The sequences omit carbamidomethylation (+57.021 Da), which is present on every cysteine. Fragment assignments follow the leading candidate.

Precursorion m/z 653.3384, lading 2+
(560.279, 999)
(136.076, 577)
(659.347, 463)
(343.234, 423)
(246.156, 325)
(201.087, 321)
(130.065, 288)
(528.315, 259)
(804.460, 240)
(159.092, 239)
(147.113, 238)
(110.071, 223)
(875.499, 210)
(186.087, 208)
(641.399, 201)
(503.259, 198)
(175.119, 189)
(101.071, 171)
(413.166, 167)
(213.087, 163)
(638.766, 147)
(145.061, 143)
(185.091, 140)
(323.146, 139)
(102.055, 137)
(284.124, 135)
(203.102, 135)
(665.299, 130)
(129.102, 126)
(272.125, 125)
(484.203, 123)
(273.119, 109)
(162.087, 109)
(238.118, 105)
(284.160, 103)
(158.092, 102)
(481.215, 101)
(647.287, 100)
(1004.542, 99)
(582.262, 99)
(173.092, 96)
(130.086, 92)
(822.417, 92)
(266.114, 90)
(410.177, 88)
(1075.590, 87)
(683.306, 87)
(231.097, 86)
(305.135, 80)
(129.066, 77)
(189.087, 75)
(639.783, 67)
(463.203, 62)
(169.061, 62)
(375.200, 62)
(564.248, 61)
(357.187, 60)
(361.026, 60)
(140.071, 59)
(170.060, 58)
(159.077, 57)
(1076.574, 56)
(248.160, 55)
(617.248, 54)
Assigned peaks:
mz,ion
147.113,y1 +K
343.234,y3 +PV
528.315,y5 +GQ
641.399,y6 +L
804.460,y7 +Y
875.499,y8 +A
1004.542,y9 +E
231.097,b2 +ET
129.102,y1-H2O
130.086,y1-NH3
213.087,b2-H2O
284.124,b3-H2O
413.166,b4-H2O
484.203,b5-H2O
102.055,a1
203.102,a2
272.125,internal-AEA
101.071,immonium Q
136.076,immonium Y
Top hit: ETAEAYLGQPVK
Match probability: 0.99
PTMs: none; Precursor error: +0.8 ppm; Matched intensity: 36%; Backbone bonds with an ion: 8 of 11; Observed mass: 1304.662 Da; Residues whose order the peaks leave open: E1-T2, G8-Q9, P10-V11

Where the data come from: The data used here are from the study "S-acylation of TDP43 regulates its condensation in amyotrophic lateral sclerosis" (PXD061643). The sample originates from Homo sapiens. The digest was prepared with trypsin. Instrument and fragmentation method: Q Exactive, HCD.